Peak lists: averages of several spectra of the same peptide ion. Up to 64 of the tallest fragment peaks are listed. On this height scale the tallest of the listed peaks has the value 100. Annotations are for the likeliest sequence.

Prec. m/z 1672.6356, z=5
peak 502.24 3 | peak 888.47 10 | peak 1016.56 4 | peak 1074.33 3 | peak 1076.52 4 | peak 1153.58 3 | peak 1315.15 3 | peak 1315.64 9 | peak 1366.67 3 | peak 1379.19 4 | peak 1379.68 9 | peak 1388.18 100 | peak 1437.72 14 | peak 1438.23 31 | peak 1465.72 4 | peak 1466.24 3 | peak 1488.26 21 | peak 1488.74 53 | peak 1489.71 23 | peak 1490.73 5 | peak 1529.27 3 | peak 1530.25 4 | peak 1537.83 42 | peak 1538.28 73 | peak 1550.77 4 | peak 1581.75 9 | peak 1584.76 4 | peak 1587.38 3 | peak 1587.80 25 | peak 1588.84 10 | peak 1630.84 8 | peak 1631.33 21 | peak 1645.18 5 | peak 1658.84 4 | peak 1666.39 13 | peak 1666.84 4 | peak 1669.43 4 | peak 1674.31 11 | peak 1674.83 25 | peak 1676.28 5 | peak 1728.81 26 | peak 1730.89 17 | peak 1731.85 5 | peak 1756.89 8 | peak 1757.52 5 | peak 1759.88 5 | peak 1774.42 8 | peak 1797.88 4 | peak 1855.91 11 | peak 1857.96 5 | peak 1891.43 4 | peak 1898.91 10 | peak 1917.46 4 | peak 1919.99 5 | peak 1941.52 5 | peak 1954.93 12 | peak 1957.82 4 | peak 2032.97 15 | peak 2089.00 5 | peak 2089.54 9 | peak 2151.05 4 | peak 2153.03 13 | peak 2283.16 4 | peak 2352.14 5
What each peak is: {"888.47": "y8", "1016.56": "y9", "1076.52": "b12", "1379.19": "y25-H2O^2", "1379.68": "y25-NH3^2", "1388.18": "y25^2", "1437.72": "y26^2", "1438.23": "y26^2 isotope", "1465.72": "y41^3", "1488.26": "y27^2", "1488.74": "y27^2 isotope", "1529.27": "y28-NH3^2", "1537.83": "y28^2", "1581.75": "b16", "1584.76": "b31^2", "1630.84": "y30^2", "1631.33": "y30^2 isotope", "1674.31": "y31^2", "1674.83": "y31^2 isotope", "1728.81": "b17", "1730.89": "y32^2", "1774.42": "y33^2", "1855.91": "y34^2", "1898.91": "b37^2", "1954.93": "b19", "2089.00": "b41^2", "2089.54": "b41^2 isotope", "2151.05": "b21", "2153.03": "b42^2"}
Rank 1: STSGGTAALGC[Carbamidomethyl]LVKDYFPEPVTVSWN[Deamidated]SGALTSGVHTFPAVLQSSGLYSLSSVVTVPSSSLGTQTYIC[Carbamidomethyl]NVNHKPSNTKVDK [80%] / STSGGTAALGC[Carbamidomethyl]LVKDYFPEPVTVSWNSGALTSGVHTFPAVLQ[Deamidated]SSGLYSLSSVVTVPSSSLGTQTYIC[Carbamidomethyl]NVNHKPSNTKVDK [10%]

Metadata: The fragmentation method was HCD.